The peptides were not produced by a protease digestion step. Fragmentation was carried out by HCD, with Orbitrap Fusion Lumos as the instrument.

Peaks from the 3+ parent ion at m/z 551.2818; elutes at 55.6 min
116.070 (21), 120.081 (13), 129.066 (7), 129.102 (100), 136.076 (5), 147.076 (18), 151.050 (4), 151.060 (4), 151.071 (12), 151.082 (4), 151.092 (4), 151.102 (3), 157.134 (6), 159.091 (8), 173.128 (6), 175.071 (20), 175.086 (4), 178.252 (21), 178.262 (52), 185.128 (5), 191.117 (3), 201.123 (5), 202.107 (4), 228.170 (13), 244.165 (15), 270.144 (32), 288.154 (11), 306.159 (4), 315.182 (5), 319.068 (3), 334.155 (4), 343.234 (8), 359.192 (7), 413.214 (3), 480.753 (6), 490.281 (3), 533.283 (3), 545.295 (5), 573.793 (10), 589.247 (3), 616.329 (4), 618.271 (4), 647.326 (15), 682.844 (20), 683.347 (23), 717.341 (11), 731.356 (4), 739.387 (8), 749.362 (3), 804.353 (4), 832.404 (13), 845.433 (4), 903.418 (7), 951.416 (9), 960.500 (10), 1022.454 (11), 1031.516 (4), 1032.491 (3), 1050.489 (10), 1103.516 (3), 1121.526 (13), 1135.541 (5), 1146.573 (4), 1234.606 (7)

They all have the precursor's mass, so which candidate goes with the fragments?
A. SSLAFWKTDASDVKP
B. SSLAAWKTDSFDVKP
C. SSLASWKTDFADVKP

A; SSLAFWKTDASDVKP. Matches (b and y ions) = 17 for A, 9 for B and 9 for C.

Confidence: 0.99
Fragment annotation: 116.070: y1, 120.081: immonium F, 147.076: a2, 159.091: immonium W, 175.071: b2, 244.165: y2, 270.144: b3-H2O, 288.154: b3, 343.234: y3, 359.192: b4, 480.753: y9++, 533.283: int(AFWK), 545.295: y5, 573.793: y10++, 616.329: y6, 647.326: y11++, 682.844: y12++, 683.347: y12++ isotope, 731.356: y7, 739.387: y13++, 832.404: y8, 960.500: y9, 1146.573: y10